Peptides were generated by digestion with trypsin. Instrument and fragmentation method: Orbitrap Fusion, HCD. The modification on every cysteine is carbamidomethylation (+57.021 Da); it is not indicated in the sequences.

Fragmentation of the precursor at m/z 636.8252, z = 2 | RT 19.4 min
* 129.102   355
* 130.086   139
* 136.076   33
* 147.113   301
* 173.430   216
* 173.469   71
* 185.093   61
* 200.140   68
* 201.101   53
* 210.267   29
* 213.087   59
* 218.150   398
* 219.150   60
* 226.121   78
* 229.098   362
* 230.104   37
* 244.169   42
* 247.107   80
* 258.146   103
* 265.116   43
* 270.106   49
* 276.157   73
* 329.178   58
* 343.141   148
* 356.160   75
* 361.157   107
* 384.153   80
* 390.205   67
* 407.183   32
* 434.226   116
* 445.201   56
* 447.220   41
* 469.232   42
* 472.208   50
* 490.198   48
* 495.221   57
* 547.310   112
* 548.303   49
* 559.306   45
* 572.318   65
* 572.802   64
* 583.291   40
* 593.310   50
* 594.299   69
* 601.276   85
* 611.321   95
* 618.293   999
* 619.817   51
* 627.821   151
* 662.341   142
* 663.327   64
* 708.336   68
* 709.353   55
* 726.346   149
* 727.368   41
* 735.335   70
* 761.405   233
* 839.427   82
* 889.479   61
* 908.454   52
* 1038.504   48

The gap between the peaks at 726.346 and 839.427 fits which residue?
Taking the difference yields 113.081, in agreement with leucine or isoleucine (L/I), residue mass 113.084.

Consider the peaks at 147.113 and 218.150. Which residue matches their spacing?
Between the peaks lies a gap of 71.037, matching alanine (A), for which the residue mass is 71.037.

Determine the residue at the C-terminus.
That is lysine (K).

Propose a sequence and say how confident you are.
(+26)-EGGNKVDISEAK [fairly confident, 90%]

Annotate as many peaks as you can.
129.102	y1-18
130.086	y1-17
147.113	y1
185.093	a2
200.140	y2-18
213.087	b2
218.150	y2
270.106	b3
329.178	y3-18
356.160	a4
384.153	b4
434.226	y4
495.221	b5-17
547.310	y5
559.306	y11(2+)
593.310	b6-18
594.299	b6-17
611.321	b6
627.821	precursor-18(2+)
662.341	y6
708.336	b7-18
726.346	b7
761.405	y7
839.427	b8
908.454	b9-18

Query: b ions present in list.
b2, b3, b4, b6, b7 and b8.

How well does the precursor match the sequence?
Theoretical m/z 636.8251; mass error +0.1 ppm.

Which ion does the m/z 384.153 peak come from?
For m/z 384.153, the assignment is b4: the first 4 residues (EGGN), charge 1+.

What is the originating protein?
Electron transfer flavoprotein FAD-binding domain protein (etfA, D5RDU7), residues 259 to 270.